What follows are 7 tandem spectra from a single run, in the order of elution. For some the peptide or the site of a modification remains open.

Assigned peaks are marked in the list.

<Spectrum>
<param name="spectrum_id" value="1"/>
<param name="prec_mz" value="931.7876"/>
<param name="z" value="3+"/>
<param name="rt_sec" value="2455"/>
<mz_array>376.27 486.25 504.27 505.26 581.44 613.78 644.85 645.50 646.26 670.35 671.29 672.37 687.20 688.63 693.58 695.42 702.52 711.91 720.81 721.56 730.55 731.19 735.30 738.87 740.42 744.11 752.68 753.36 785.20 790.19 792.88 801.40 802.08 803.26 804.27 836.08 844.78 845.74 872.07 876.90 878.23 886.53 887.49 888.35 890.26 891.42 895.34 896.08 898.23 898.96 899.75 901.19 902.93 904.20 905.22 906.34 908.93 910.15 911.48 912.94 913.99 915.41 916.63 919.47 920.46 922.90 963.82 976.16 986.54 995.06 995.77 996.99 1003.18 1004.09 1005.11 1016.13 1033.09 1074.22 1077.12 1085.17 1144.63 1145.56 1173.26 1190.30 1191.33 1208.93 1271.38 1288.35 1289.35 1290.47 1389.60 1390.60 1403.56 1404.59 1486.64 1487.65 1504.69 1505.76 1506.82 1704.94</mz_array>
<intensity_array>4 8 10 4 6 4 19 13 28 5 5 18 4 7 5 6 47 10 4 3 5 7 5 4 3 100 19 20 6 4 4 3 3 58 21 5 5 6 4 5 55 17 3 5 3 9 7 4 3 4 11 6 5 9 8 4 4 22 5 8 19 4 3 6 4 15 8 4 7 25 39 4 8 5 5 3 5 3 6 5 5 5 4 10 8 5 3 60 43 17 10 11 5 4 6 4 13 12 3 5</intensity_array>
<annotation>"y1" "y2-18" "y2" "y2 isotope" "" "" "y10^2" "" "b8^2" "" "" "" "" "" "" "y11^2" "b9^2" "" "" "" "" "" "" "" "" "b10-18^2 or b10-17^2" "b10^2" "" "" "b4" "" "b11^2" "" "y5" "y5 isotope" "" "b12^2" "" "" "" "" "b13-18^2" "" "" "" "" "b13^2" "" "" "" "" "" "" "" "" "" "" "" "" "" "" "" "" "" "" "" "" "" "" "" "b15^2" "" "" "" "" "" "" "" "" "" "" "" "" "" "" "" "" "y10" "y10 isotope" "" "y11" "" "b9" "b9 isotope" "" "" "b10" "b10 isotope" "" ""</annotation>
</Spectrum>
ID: [+229.1629]-M[+15.9949]EFHDQQELTPSTAEPSDQK[+229.1629] via the M+1 peak
Est. probability: 98%
Mods: a TMT 6/10/11-plex tag on the N-terminus, oxidation on M1 and a TMT 6/10/11-plex tag on K20; Calculated mass: 2791.3376 Da; Protein: Microtubule-associated protein 2 (MAP2, P11137)

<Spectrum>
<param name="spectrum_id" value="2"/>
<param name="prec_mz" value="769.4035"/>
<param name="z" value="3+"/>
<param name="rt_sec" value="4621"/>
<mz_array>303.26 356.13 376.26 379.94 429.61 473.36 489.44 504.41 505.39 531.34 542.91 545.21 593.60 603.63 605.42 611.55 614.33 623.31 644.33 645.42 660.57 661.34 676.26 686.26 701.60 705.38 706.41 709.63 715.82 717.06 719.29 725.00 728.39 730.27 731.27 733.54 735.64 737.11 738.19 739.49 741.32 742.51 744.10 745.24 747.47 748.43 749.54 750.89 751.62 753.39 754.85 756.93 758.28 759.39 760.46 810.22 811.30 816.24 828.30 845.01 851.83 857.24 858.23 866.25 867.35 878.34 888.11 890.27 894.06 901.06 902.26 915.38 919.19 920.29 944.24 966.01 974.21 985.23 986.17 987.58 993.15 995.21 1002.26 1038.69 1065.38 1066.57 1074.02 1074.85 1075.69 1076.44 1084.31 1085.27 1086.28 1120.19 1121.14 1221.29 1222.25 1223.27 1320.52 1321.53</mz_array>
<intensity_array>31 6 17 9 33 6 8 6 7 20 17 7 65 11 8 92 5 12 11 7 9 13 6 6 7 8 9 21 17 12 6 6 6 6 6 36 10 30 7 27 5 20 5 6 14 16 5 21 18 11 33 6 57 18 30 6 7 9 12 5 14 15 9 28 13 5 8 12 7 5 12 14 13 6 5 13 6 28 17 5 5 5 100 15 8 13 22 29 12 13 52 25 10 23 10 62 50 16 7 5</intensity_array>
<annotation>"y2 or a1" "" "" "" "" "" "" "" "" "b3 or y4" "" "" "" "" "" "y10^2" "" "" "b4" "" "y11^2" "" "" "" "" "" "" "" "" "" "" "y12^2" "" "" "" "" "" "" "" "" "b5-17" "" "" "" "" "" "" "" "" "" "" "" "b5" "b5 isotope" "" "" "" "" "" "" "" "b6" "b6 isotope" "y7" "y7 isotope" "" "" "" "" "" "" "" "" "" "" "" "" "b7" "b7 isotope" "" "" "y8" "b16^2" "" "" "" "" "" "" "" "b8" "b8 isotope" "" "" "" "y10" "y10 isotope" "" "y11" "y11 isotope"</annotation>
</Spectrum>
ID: [+229.1629]-TAELNVQVPEEPTHLDQR via the M+1 peak
Est. probability: 85%
Alternative assignments: another sequence or form (15%)
Mods: a TMT 6/10/11-plex tag on the N-terminus; Calculated mass: 2304.1913 Da; Protein: Transport and Golgi organization protein 1 homolog (MIA3, Q5JRA6)

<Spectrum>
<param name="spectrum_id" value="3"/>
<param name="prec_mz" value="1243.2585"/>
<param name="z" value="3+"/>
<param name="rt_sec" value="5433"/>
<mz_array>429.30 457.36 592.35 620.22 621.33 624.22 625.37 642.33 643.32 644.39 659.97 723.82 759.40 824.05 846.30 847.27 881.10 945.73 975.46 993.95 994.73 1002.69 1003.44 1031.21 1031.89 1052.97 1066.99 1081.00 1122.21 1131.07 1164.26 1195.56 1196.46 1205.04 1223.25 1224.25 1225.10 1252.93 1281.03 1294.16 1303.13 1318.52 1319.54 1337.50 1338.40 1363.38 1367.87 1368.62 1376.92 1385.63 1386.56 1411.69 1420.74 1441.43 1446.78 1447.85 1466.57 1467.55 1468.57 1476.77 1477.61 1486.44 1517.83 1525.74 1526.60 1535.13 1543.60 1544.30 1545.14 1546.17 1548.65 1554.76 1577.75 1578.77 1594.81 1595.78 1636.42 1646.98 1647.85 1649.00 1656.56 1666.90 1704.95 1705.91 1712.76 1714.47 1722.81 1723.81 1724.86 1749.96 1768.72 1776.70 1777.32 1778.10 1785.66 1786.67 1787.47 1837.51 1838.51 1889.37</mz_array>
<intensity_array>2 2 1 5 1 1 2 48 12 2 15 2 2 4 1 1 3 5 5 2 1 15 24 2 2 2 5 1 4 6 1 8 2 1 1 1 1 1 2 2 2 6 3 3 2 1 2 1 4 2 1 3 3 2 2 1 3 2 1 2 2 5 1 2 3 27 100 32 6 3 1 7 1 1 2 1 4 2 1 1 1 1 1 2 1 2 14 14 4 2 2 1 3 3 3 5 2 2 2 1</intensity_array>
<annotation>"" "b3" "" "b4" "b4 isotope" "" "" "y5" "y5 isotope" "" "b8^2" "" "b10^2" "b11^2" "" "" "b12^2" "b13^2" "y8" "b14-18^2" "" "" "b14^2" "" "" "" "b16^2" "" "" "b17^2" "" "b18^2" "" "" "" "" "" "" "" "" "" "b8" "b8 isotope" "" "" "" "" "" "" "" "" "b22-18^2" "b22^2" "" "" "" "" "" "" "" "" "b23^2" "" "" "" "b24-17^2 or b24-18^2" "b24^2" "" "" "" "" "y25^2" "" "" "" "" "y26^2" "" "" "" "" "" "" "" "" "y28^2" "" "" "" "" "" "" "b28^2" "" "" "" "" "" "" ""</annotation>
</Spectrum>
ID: [+229.1629]-AGVYPEK[+229.1629]DQAENEDGAQEN[+0.9840]TFSMDPQLER
Est. probability: 80%
Alternative assignments: [+229.1629]-AGVYPEK[+229.1629]DQAENEDGAQENTFSMDPQLER via the M+1 peak (5%); another sequence or form (15%)
Deamidation and a 13C precursor both add about 1 Da.
Protein: Dynamin-2 (DNM2, P50570)

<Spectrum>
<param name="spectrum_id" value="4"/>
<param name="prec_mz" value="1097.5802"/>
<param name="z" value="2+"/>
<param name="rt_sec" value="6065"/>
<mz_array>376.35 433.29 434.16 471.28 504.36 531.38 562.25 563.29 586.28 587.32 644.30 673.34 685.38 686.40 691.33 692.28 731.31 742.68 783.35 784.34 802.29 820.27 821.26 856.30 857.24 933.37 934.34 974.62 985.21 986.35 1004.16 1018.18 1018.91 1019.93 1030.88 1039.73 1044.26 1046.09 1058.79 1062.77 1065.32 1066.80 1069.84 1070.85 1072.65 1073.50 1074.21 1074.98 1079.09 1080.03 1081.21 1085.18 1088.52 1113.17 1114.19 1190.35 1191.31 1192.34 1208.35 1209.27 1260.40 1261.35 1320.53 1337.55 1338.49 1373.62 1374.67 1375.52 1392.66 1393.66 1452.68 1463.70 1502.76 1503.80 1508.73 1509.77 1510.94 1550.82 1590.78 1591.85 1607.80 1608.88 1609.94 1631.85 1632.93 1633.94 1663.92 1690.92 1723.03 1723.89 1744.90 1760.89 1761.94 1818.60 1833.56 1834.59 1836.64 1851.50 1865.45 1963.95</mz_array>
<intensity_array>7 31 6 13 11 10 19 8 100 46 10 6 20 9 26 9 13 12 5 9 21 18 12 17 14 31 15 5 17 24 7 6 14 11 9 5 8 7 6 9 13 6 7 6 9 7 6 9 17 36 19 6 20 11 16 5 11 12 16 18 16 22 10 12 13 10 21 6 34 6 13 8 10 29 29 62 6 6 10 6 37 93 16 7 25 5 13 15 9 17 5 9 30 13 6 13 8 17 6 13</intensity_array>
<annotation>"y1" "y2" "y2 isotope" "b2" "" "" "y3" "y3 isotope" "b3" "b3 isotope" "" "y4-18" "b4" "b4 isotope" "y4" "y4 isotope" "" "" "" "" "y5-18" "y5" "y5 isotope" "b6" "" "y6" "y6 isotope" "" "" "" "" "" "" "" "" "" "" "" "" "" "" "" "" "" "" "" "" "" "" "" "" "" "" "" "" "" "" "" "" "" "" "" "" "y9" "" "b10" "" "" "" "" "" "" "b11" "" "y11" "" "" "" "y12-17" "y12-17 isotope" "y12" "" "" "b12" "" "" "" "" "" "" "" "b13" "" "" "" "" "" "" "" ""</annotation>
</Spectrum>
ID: [+229.1629]-LQDVGNEQFLEEEGK[+229.1629] via the M+1 peak
Est. probability: 85%
Alternative assignments: [+229.1629]-LQDVGN[+0.9840]EQFLEEEGK[+229.1629] (10%)
Deamidation and a 13C precursor both add about 1 Da.
Mods: a TMT 6/10/11-plex tag on the N-terminus and a TMT 6/10/11-plex tag on K15; Calculated mass: 2192.1367 Da; Protein: Threonine synthase-like 1 (THNSL1, Q8IYQ7)

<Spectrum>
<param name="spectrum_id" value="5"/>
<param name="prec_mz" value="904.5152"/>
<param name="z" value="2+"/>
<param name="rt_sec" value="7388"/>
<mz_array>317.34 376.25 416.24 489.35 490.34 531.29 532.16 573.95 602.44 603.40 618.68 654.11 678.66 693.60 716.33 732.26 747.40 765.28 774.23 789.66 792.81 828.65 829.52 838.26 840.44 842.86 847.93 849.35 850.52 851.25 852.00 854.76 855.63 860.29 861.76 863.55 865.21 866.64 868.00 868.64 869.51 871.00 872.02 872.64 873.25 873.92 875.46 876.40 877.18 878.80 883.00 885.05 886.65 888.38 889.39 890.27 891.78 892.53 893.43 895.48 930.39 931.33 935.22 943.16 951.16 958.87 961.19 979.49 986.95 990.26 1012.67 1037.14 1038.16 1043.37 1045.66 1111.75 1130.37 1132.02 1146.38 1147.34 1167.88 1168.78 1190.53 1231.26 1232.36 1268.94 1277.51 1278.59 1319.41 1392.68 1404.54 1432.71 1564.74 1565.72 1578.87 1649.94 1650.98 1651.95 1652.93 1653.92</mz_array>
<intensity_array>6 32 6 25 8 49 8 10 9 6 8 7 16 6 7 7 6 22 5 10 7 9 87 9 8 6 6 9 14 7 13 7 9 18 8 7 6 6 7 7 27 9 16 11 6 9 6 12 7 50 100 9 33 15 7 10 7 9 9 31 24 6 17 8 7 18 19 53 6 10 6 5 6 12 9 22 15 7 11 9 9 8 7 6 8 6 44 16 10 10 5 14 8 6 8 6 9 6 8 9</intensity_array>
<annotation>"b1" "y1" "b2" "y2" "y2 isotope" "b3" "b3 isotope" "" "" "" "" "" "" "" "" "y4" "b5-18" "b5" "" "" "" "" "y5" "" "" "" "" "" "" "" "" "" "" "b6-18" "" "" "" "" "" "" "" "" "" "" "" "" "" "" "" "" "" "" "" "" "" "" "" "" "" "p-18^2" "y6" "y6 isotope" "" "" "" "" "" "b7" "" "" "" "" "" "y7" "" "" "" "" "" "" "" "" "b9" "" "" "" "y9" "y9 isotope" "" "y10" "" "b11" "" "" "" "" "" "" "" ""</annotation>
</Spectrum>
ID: [+229.1629]-SVN[+0.9840]FSLTPNEIK[+229.1629]
Est. probability: 99%
Mods: a TMT 6/10/11-plex tag on the N-terminus, deamidation on N3 and a TMT 6/10/11-plex tag on K12; Calculated mass: 1807.0133 Da; Protein: Microtubule-associated protein 1B (MAP1B, P46821)

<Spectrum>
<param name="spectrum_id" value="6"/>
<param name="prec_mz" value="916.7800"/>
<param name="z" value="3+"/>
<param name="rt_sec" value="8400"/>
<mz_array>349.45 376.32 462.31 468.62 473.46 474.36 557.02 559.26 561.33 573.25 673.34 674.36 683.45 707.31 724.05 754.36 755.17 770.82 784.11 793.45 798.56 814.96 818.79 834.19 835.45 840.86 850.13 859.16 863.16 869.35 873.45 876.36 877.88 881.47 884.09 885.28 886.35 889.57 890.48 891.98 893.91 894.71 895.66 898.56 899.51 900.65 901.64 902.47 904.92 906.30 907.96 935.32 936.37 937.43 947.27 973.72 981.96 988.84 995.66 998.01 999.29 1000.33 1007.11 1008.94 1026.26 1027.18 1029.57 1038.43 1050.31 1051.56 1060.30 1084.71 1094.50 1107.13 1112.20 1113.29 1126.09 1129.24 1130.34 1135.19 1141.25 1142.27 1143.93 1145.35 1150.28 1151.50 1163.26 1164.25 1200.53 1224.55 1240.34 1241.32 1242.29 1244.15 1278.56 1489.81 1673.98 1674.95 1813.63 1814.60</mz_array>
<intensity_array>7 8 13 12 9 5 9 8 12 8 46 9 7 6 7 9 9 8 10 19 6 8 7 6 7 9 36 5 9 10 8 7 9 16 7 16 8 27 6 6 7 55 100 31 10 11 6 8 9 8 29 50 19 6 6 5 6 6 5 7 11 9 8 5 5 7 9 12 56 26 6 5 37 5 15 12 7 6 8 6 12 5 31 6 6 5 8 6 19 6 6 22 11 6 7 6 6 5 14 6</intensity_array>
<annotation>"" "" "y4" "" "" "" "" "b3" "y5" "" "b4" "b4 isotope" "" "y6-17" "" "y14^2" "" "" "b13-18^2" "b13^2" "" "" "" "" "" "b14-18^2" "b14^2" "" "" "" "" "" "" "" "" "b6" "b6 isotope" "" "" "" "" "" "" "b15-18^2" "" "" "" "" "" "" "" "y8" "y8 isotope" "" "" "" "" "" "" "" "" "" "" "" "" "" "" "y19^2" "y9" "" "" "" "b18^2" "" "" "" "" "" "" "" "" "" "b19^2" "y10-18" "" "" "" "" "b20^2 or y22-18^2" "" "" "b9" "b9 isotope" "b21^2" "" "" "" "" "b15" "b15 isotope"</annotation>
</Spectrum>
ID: [+229.1629]-TDLNPDN[+0.9840]LQGGDDLDPNYVLSSR
Est. probability: 65%
Alternative assignments: [+229.1629]-TDLNPDNLQ[+0.9840]GGDDLDPNYVLSSR (30%)
Too few site-determining ions to place the modification firmly.
Protein: Creatine kinase B-type (CKB, P12277)

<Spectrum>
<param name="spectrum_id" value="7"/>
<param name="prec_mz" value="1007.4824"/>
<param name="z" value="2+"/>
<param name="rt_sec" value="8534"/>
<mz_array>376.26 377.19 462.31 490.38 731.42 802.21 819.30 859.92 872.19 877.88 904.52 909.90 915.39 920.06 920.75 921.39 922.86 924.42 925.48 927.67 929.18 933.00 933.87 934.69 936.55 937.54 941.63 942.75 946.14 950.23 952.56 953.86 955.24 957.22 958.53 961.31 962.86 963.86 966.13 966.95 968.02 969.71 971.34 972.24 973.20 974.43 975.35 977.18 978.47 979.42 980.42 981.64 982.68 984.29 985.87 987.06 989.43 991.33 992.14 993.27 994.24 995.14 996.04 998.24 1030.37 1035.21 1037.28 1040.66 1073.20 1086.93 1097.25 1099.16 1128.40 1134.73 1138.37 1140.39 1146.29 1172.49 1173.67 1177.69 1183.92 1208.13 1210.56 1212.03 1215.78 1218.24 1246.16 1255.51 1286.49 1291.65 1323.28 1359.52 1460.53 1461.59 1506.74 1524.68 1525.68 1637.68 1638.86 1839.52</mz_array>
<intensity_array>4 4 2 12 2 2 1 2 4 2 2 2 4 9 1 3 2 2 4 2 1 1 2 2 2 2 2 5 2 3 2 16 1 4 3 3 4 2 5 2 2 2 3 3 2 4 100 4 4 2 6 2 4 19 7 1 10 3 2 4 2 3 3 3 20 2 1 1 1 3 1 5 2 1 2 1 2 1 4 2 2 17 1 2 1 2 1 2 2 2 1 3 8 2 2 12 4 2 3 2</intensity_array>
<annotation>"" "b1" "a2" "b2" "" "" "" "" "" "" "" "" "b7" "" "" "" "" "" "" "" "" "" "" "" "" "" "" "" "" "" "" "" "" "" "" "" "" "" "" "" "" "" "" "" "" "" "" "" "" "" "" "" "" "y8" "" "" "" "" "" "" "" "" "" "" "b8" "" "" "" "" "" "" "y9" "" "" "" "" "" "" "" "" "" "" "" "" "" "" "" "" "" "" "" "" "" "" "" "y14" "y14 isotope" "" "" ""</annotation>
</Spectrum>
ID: [+229.1629]-FIPGSALN[+0.9840]GMVEM[+15.9949]MDR
Est. probability: 45%
Alternative assignments: [+229.1629]-FIPGSALN[+0.9840]GMVEMM[+15.9949]DR (35%); [+229.1629]-FIPGSALN[+0.9840]GM[+15.9949]VEMMDR (15%)
Too few site-determining ions to place the modification firmly.
Protein: Isoleucine--tRNA ligase, mitochondrial (IARS2, Q9NSE4)

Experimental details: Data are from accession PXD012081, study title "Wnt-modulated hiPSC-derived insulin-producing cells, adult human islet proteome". Source species: Homo sapiens. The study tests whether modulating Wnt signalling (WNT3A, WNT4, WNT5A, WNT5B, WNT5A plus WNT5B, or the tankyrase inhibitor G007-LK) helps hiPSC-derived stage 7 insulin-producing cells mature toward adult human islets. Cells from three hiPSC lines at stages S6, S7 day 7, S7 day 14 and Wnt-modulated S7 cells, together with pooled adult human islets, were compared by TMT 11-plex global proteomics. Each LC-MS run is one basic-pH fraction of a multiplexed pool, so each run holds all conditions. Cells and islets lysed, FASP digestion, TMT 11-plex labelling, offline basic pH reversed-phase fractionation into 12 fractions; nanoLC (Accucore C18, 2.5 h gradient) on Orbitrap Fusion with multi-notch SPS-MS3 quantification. Sample details: run type: fraction series; material: hiPSC-derived pancreatic endocrine cells and adult pancreatic islets (mixed in TMT pool); extract: basic pH reversed-phase peptide fraction. Proteins were digested with trypsin. Acquisition: CID on Orbitrap Fusion. Fragment m/z values are accurate only to about 0.5.